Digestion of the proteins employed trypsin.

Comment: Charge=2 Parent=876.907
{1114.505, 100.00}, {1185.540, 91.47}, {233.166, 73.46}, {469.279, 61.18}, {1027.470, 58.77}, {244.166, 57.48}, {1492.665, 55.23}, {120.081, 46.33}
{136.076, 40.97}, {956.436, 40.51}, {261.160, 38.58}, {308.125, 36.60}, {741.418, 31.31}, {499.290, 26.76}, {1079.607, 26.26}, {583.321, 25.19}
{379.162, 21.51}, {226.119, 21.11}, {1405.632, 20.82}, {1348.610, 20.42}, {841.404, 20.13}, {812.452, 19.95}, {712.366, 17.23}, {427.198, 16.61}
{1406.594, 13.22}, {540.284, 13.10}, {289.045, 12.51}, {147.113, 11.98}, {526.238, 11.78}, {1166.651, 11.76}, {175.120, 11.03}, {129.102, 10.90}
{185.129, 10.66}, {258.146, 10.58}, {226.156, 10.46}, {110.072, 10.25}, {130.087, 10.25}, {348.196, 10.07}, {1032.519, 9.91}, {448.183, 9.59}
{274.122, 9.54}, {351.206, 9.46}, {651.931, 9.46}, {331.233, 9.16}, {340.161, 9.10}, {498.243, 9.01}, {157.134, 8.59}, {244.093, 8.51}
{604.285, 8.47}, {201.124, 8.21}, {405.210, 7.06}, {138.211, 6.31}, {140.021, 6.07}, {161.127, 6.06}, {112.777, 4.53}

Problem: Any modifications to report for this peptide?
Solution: No, nothing to report.

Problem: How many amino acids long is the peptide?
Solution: Length: 16 residues.

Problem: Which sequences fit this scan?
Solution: IFSGYASADEENPQPK
Chance of being right: 0.99

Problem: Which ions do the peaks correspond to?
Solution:
120.081 → Imm-F
129.102 → y1-18
130.087 → y1-17
136.076 → Imm-Y
147.113 → y1
226.119 → int. PQ
226.156 → y2-18
233.166 → a2
244.093 → int. EN
244.166 → y2
261.160 → b2
308.125 → int. SGY
340.161 → int. NPQ
348.196 → b3
379.162 → int. SGYA
405.210 → b4
469.279 → y4
583.321 → y5
712.366 → y6
841.404 → y7
956.436 → y8
1027.470 → y9
1114.505 → y10
1185.540 → y11
1348.610 → y12
1405.632 → y13
1492.665 → y14